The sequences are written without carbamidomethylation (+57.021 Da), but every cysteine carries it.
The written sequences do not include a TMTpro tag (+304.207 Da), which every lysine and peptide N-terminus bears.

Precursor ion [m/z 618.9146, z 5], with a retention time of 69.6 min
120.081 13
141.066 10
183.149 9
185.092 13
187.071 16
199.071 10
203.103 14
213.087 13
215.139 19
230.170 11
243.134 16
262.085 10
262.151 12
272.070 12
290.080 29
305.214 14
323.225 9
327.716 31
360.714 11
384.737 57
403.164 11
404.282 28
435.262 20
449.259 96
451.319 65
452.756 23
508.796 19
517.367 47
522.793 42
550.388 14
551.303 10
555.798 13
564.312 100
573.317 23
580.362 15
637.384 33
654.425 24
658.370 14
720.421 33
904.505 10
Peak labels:
* 451.32 = y1
* 580.36 = y2
* 637.38 = y3
* 404.28 = b1
* 517.37 = b2
* 654.43 = b3
* 327.72 = b3^2
* 384.74 = b4^2
* 449.26 = b5^2
* 522.79 = b6^2
* 573.32 = b7^2
* 658.37 = b9^2
* 720.42 = y4-H2O
* 360.71 = y4-H2O^2
* 564.31 = b7-H2O^2
* 187.07 = GE internal
* 215.14 = TL internal
* 243.13 = EL internal
* 262.09 = EC-CO internal
* 272.07 = EC-H2O internal
* 290.08 = EC internal
* 403.16 = CEL internal
* 120.08 = imm F
* 305.21 = intact tag
Leading candidate: VIHNEFTLGEECELETM[+15.9949]TGEK, 90%
Calculated monoisotopic mass: 3089.5182 Da
Precursor mass error: +5.9 ppm
Bonds covered: 11 of 20
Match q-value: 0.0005
Source protein: Fatty acid-binding protein, liver (Fabp1, P02692)
Location: 58-78
Taxon: Rattus norvegicus
Observed mass: 3089.537 Da

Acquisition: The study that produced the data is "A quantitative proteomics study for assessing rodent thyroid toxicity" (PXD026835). The sample originates from Rattus norvegicus. Male Wistar rats were fed the direct thyroid toxicant propylthiouracil or the indirect toxicant phenytoin at two doses for 2 or 4 weeks, or 4 weeks plus 2 weeks recovery, with vehicle-diet controls, to study thyroid toxicity by multi-omics. Liver and thyroid proteomes were measured in TMTpro 16-plex mixes, each combining treatment groups, controls and a pooled reference. The runs here are the two fractions of one liver TMT mix. Experimental condition: strain: Wistar (RjHan:WI), male; material: liver; fraction: 2. The digesting enzyme was trypsin. The spectra come from Q Exactive HF, and fragmentation was by HCD.